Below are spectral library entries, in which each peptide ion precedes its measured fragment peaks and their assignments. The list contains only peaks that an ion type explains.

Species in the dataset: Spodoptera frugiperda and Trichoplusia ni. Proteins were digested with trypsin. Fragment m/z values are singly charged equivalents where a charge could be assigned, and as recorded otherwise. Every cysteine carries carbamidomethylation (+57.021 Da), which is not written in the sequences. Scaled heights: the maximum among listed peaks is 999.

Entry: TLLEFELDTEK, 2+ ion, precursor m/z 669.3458
120.08(46) <immonium F>
129.10(43) <y1-H2O>
147.11(43) <y1>
187.14(999) <a2>
215.14(695) <b2>
243.13(151) <int. LE>
277.12(52) <int. EF>
328.22(58) <b3>
377.20(165) <y3>
492.23(129) <y4>
587.30(28) <y5-H2O>
605.31(193) <y5>
734.36(171) <y6>
881.43(720) <y7>
992.46(192) <y8-H2O>
1010.46(579) <y8>
1123.55(942) <y9>
Reliability: 0.99

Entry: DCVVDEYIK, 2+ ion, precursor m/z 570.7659
129.10(31) <y1-H2O>
130.09(44) <y1-NH3>
133.04(12) <immonium C(cam)>
136.08(30) <immonium Y>
147.11(101) <y1>
199.14(11) <int. VV>
215.10(32) <int. VD>
245.08(47) <int. DE>
248.07(169) <a2>
260.20(113) <y2>
276.07(635) <b2>
293.11(30) <int. EY>
314.17(16) <int. VVD>
344.15(114) <int. VDE>
375.13(98) <b3>
408.14(132) <int. DEY>
423.26(122) <y3>
443.22(78) <int. VVDE>
474.20(11) <b4>
507.21(167) <int. VDEY>
521.22(33) <int. DEYI>
534.30(30) <y4-H2O>
552.31(164) <y4>
667.33(365) <y5>
766.40(999) <y6>
865.47(834) <y7>
Reliability: 0.99

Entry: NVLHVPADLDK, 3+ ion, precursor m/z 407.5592
129.10(380) <y1-H2O>
130.09(118) <y1-NH3>
141.10(95) <int. PA-CO>
147.11(411) <y1>
169.10(280) <int. PA>
186.12(476) <a2>
244.13(79) <y2-H2O>
251.15(462) <int. LH>
262.14(348) <y2>
284.13(146) <int. PAD>
329.68(100) <y6 2+>
350.22(276) <int. VLH>
375.22(150) <y3>
405.23(291) <int. HVPA>
464.27(75) <b4>
490.25(342) <y4>
512.23(146) <int. PADLD>
529.27(115) <b10-NH3 2+>
561.28(160) <y5>
658.34(999) <y6>
757.41(94) <y7>
Reliability: 0.99

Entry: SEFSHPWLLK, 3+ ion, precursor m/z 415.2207
120.08(212) <immonium F>
129.10(208) <y1-H2O>
130.09(206) <y1-NH3>
147.11(323) <y1>
189.09(824) <a2>
217.08(288) <b2>
260.20(184) <y2>
354.15(164) <int. FSH-H2O>
372.17(172) <int. FSH>
373.28(134) <y3>
397.23(529) <int. PWL>
559.36(162) <y4>
656.41(999) <y5>
Reliability: 0.99

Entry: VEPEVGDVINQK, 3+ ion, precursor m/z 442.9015
129.10(228) <y1-H2O>
130.09(45) <y1-NH3>
147.11(163) <y1>
173.06(46) <int. GD>
199.11(252) <int. EP-CO>
201.12(622) <a2>
227.10(765) <int. EP>
228.13(43) <int. IN>
229.12(316) <b2>
243.11(138) <int. NQ>
257.16(94) <y2-H2O>
258.14(260) <y2-NH3>
272.12(111) <int. VGD>
275.17(192) <y2>
298.18(38) <a3>
326.17(360) <b3>
372.19(186) <y3-NH3>
383.20(38) <int. PEVG>
389.21(643) <y3>
455.22(157) <b4>
485.27(114) <y4-NH3>
498.22(814) <int. PEVGD>
502.30(999) <y4>
601.37(159) <y5>
716.39(54) <y6>
773.41(255) <y7>
872.48(47) <y8>
Reliability: 0.99

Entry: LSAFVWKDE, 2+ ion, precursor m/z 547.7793
120.08(999) <immonium F>
159.09(395) <immonium W>
173.13(481) <a2>
183.11(520) <b2-H2O>
201.12(341) <b2>
244.17(90) <a3>
254.15(468) <b3-H2O>
272.16(115) <b3>
306.14(261) <int. SAF>
318.18(109) <int. AFV>
391.18(539) <y3>
405.21(107) <int. SAFV>
430.21(143) <int. WKD>
529.28(69) <int. VWKD>
577.26(401) <y4>
676.33(152) <y5>
823.40(92) <y6>
Reliability: 0.99